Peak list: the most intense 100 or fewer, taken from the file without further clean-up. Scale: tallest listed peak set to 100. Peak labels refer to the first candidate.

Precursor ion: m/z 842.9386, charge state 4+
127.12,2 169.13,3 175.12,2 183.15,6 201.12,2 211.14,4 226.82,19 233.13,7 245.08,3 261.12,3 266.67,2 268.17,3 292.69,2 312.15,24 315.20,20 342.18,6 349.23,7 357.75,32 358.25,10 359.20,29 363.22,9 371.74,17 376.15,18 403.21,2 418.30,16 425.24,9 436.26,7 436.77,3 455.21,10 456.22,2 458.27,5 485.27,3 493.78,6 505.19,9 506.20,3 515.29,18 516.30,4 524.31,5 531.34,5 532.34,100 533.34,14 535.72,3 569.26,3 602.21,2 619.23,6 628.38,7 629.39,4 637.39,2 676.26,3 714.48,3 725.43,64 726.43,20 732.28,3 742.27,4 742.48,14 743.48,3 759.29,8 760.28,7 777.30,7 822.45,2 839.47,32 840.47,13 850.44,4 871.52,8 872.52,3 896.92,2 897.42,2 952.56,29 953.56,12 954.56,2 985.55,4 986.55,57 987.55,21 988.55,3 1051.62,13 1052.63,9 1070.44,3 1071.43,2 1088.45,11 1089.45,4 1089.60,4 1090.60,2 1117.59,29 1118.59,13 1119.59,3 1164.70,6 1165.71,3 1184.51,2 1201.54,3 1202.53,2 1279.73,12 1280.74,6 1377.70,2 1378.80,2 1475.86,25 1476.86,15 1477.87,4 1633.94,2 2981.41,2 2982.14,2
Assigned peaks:
- y1, 175.12
- y3, 359.20
- y4, 458.27
- y5, 515.29
- y6, 628.38
- y7, 725.43
- y7++, 363.22
- y8, 839.47
- y9, 952.56
- y10, 1051.62
- y11, 1164.70
- y12, 1279.73
- y13, 1378.80
- y14, 1475.86
- b1, 418.30
- b2, 532.34
- b3, 629.39
- b4, 742.48
- b5, 871.52
- b6, 986.55
- b7, 1117.59
- b9, 1377.70
- y3-NH3, 342.18
- y8-NH3, 822.45
- a4, 714.48
- a7, 1089.60
- int. PI-CO, 183.15
- int. PI, 211.14
- int. PY-CO, 233.13
- int. ED, 245.08
- int. PY, 261.12
- int. PLG, 268.17
- int. PVD, 312.15
- int. PYD, 376.15
- int. PVDI, 425.24
- int. PIED, 455.21
- int. PYDE, 505.19
- int. PVDIV, 524.31
- int. PYDEN, 619.23
- int. PVDIVL, 637.39
- int. PYDENG, 676.26
- reporter, 127.12
- int. PIED isotope, 456.22
- int. PYDE isotope, 506.20
- y5 isotope, 516.30
- b2 isotope, 533.34
- y7 isotope, 726.43
- b4 isotope, 743.48
- y8 isotope, 840.47
- b5 isotope, 872.52
- y9 isotope, 953.56
- y9 2nd isotope, 954.56
- b6 isotope, 987.55
- b6 2nd isotope, 988.55
- y10 isotope, 1052.63
- a7 isotope, 1090.60
- b7 isotope, 1118.59
- b7 2nd isotope, 1119.59
- y11 isotope, 1165.71
- y12 isotope, 1280.74
- y14 isotope, 1476.86
- y14 2nd isotope, 1477.87
Putative peptide: [TMTpro]-INPIEDMPYDENGTPVDIVLNPLGVPSR
How sure: 99%
Error: -1.2 ppm
Intensity explained: 78%
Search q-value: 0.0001
Neutral mass: 3367.725 Da
Stretches of unproven order: P8-Y9, D10-T14, P26-S27

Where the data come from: The protease used was trypsin. The data come from Orbitrap Fusion Lumos.